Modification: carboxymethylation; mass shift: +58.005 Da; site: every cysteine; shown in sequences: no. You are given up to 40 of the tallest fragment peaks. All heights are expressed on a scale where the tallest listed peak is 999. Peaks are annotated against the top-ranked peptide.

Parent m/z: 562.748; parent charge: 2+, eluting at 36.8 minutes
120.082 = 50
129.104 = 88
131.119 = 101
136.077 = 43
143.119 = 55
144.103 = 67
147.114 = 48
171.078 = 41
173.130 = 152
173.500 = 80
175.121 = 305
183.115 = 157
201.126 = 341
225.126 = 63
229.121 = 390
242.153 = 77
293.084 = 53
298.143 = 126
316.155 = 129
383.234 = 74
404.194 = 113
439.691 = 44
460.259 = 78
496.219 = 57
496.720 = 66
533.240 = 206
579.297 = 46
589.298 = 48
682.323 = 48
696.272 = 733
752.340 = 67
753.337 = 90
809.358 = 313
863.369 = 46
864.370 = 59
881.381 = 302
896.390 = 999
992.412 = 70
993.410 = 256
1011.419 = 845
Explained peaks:
y1 +R: 175.12
y3 +ND: 404.19
y4 +E: 533.24
y5 +M(diox): 696.27
y6 +L: 809.36
y7 +S: 896.39
y8 +D: 1011.42
b2 +ID: 229.12
b3 +S: 316.16
y7-H2O^2: 439.69
y8-H2O: 993.41
b3-H2O: 298.14
a2: 201.13
internal-M(diox)E: 293.08
Call: IDSLM(diox)ENDR (90%)
Theoretical neutral mass: 1123.4816 Da
Matched intensity: 70%
Bond coverage: 7 of 8
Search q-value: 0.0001
Residues the ladder does not order: N7-D8

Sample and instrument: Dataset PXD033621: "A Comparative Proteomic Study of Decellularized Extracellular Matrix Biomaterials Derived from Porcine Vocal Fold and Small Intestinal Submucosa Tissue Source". Organism(s): Sus scrofa. Experimental condition: material: small intestinal submucosa; treatment: decellularized (commercial). Protease for the digest: trypsin. The data come from Orbitrap Fusion.